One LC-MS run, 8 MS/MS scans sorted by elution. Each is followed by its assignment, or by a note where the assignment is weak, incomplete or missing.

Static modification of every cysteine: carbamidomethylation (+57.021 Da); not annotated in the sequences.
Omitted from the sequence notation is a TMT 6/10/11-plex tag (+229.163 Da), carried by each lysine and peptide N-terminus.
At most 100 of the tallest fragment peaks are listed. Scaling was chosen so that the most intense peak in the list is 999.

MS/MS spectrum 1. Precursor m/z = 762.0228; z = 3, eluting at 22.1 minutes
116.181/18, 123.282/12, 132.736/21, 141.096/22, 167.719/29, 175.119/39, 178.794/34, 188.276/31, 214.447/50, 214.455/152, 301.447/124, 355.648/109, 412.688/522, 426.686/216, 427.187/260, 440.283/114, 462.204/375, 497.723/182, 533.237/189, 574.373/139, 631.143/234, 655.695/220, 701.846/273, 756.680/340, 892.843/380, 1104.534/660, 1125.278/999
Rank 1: QY[Phospho]NHAAANQNSNATSNIR isolated at M+1, 0.80
Ions assigned: 175.119: y1, 1104.534: y10, 426.686: b4(2+), 462.204: b5(2+), 497.723: b6(2+), 533.237: b7(2+), 427.187: b4(2+) M+1

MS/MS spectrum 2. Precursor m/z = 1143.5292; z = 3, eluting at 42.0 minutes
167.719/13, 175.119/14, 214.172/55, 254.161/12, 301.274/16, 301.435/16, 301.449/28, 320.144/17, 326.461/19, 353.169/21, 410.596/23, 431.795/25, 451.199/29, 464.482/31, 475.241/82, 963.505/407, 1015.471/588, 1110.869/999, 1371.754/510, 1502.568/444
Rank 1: ESKLPQDDDRPADEY[Phospho]DQPWEWNR isolated at M+1, 0.60
Ions assigned: 175.119: y1, 475.241: y3, 1015.471: y7, 1502.568: y10, 1371.754: b8, 963.505: b13(2+), 254.161: int. RP

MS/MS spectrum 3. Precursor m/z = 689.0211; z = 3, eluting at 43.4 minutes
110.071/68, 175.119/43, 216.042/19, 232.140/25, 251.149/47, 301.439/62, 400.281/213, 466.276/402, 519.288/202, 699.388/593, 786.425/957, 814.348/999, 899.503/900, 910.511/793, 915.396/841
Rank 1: SAVSPDLHITPIY[Phospho]EGR isolated at M+1, 0.90
Order not shown by the fragments: S1-D6, H8-I9, P11-E14
Ions assigned: 175.119: y1, 232.140: y2, 814.348: y6, 915.396: y7, 786.425: b6, 899.503: b7, 251.149: int. LH, 110.071: Imm-H, 216.042: Imm-Y(ph)

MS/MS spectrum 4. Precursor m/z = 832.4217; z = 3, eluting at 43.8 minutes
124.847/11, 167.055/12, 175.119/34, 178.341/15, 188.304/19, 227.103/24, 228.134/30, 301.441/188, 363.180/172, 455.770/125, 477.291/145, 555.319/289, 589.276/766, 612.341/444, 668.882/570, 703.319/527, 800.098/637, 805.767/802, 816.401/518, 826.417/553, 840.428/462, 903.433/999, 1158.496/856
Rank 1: ERPALNAQGGIY[Phospho]VINPEMGR isolated at M+1, 0.90
Order not shown by the fragments: E1-N6, A7-Q8, Y12-V13, P16-E17, M18-G19
Ions assigned: 175.119: y1, 363.180: y3, 589.276: y5, 703.319: y6, 816.401: y7, 1158.496: y9, 455.770: b6(2+), 555.319: b8(2+), 612.341: b10(2+), 668.882: b11(2+), 826.417: parent-17(3+), 227.103: int. PE, 228.134: int. LN

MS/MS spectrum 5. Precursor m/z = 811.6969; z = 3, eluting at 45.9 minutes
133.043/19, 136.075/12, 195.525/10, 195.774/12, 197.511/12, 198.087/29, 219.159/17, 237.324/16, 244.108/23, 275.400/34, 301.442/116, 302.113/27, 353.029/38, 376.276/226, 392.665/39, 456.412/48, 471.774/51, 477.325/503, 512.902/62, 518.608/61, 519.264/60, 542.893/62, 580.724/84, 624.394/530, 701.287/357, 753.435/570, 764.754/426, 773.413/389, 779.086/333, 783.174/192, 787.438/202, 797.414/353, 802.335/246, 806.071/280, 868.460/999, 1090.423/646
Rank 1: GGGGY[Phospho]TCQSGSGWDEFTK isolated at M+1, 0.90
Order not shown by the fragments: G1-Y5, C7-Q8, S9-W13
Ions assigned: 376.276: y1, 477.325: y2, 624.394: y3, 753.435: y4, 868.460: y5, 701.287: b5, 802.335: b6, 1090.423: b8, 519.264: y6-17(2+), 244.108: int. GW, 302.113: int. WD, 133.043: Imm-C(cam), 136.075: Imm-Y

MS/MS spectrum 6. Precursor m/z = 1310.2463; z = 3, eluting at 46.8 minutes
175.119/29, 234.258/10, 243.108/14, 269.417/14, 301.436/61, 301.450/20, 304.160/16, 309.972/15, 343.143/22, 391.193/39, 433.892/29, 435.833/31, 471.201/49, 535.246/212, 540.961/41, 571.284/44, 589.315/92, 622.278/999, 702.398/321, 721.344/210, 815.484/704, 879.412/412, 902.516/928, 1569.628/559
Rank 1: GSQSLLSPSSGY[Phospho]MPMNQGNLGESCQESAVSGSSER isolated at M+1, 0.45; GSQSLLSPS[Phospho]SGYMPMNQGNLGESCQESAVSGSSER isolated at M+1, 0.20; GSQSLLSPSS[Phospho]GYMPMNQGNLGESCQESAVSGSSER isolated at M+1, 0.20
These differ only in where the modification sits.
Ions assigned (best match): 175.119: y1, 304.160: y2, 391.193: y3, 535.246: y5, 622.278: y6, 721.344: y7, 879.412: y9, 1569.628: y15, 589.315: b4, 702.398: b5, 815.484: b6, 902.516: b7, 243.108: int. NQ, 343.143: int. PMN, 471.201: int. PMNQ

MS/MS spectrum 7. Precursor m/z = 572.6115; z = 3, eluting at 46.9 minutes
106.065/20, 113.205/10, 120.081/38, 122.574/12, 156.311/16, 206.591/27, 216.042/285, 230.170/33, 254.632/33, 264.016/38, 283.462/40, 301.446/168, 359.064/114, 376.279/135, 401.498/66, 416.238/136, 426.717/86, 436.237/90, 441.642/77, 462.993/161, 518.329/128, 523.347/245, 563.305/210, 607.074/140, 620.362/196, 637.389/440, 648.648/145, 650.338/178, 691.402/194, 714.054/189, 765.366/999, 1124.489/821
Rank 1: DAFSDY[Phospho]ANFK, 0.99
Order not shown by the fragments: D1-A2, Y6-A7
Ions assigned: 376.279: y1, 523.347: y2, 637.389: y3, 416.238: b2, 563.305: b3, 650.338: b4, 765.366: b5, 620.362: y3-17, 691.402: y4-17, 359.064: int. DY[Phospho], 120.081: Imm-F, 216.042: Imm-Y(ph), 230.170: cleaved tag

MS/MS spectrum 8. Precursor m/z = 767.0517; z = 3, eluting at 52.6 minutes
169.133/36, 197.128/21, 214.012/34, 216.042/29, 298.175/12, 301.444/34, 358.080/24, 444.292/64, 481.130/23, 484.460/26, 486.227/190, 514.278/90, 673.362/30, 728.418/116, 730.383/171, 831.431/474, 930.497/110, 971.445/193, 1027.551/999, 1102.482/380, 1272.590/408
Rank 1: PSSINY[Phospho]MVAPVTGNDVGIR, 0.98
Order not shown by the fragments: P1-N5, V8-A9, N14-D15, V16-R19
Ions assigned: 444.292: y4, 673.362: y6, 730.383: y7, 831.431: y8, 930.497: y9, 1027.551: y10, 514.278: y10(2+), 728.418: b5, 971.445: b6, 1102.482: b7, 1272.590: b9, 169.133: int. PV-28, 197.128: int. PV, 298.175: int. PVT, 358.080: int. NY[Phospho], 216.042: Imm-Y(ph)

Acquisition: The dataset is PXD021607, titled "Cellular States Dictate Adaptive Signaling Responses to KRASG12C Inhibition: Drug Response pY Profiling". Taxon: Homo sapiens. The study asks how KRAS G12C mutant lung cancer cell lines adapt their signaling after short-term treatment with the covalent KRAS G12C inhibitor ARS-1620. Phosphotyrosine peptides from untreated and treated cell lines were enriched, TMT-multiplexed and profiled to compare signaling between epithelial and mesenchymal subtypes. Cells lysed in denaturing buffer, reduced/alkylated, trypsin digested, desalted; anti-phosphotyrosine (pY-1000) immunoprecipitation, TMT labelling, IMAC enrichment; nanoLC-MS/MS on Q Exactive HF-X with TMT quantification. Peptides were produced with trypsin as the protease.